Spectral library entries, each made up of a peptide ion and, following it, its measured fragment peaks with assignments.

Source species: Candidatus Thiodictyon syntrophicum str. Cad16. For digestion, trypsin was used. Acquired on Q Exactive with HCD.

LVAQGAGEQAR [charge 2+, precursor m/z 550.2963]
129.1025(7)
131.8464(2)
140.3746(2)
143.9750(2)
145.5842(2)
152.2275(2)
157.0976(13)
171.1129(4) (int VA)
172.1246(3)
175.1189(6) (y1)
178.5332(2)
181.0976(2)
183.0768(5)
185.1650(78) (a2)
185.1727(3)
200.1033(6) (int AQ)
213.0872(3)
213.1597(49) (b2)
228.1344(7)
284.1973(6) (b3)
290.4420(3)
299.0158(3)
374.2152(13) (y3)
399.6969(7) (y8-H2O++)
408.7032(4) (y8++)
423.4255(3)
426.7023(4)
444.2207(3) (y9++)
449.1049(4)
452.2311(3)
467.7812(3)
470.9706(3)
506.2277(4)
560.2791(24) (y5)
586.8535(3)
631.3170(15) (y6)
633.2050(4)
672.3220(5)
672.7065(3)
688.3377(99) (y7)
799.3685(20) (y8-NH3)
816.3976(25) (y8)
846.3296(4)
853.8961(4)
887.4341(100) (y9)
999.4125(5)
Confidence in the match: confident, 99%

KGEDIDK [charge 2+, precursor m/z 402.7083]
124.0132(8)
128.7602(7)
129.1027(27) (y1-H2O)
130.0868(26) (y1-NH3)
135.7526(8)
140.0980(9)
141.1190(8)
147.1135(22) (y1)
154.5301(8)
187.0716(11)
215.7127(11)
243.0186(11)
259.0003(14)
262.1404(18) (y2)
276.8798(14)
282.0648(11)
292.0372(13)
322.0498(12)
375.2249(22) (y3)
383.9387(17)
384.9173(41)
384.9407(82)
384.9638(20)
394.1980(18) (p-NH3++)
432.7797(13)
544.3891(15)
632.7706(15)
676.3185(100) (y6)
715.4584(15)
771.6350(14)
Confidence in the match: confident, 98%

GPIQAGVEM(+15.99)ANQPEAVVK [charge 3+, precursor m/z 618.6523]
120.0809(3)
127.0865(18) (a2)
129.1021(18) (y1-H2O)
130.0862(7) (y1-NH3)
136.0754(4)
147.1126(22) (y1)
155.0814(33) (b2)
157.0762(4)
175.0863(3)
183.1493(7)
185.0714(4)
186.0872(4) (int AN)
201.0863(4) (int EA)
213.0872(5)
219.0797(4) (int M(+15.99)A)
226.0822(5)
227.1023(12) (int PE)
240.1704(7) (a3)
246.1810(17) (y2)
259.0745(17) (int EM(+15.99)-H2O)
260.1968(4)
268.1651(7) (b3)
277.0849(15) (int EM(+15.99))
285.1919(4)
298.1241(3)
298.1389(25) (int PEA)
300.1339(4)
311.1718(5)
321.6945(5) (y6++)
339.2022(5) (int PIQ)
351.2021(4)
369.2134(14)
376.7184(5) (y7-H2O++)
389.1805(3)
396.2240(16) (b4)
397.2081(27) (int PEAV)
409.1713(6)
416.2862(7) (y4)
422.2387(6)
427.2505(4)
433.1763(4) (int GVEM(+15.99))
463.1967(4)
467.2603(5) (b5)
496.2748(7) (int PEAVV)
504.2103(4)
507.2554(5) (b6-NH3)
550.2990(4)
595.3522(3) (a7)
605.3411(4) (b7-H2O)
609.2953(28)
623.3498(11) (b7)
625.2867(4)
642.3823(100) (y6)
752.3906(5) (b8)
753.4111(18) (y7-NH3)
770.4388(5) (y7)
773.4059(16)
884.4828(14) (y8)
938.4900(5) (y9-NH3)
955.5185(6) (y9)
958.3944(13)
1056.3540(4)
1488.9689(4)
1543.7382(4)
Confidence in the match: confident, 99%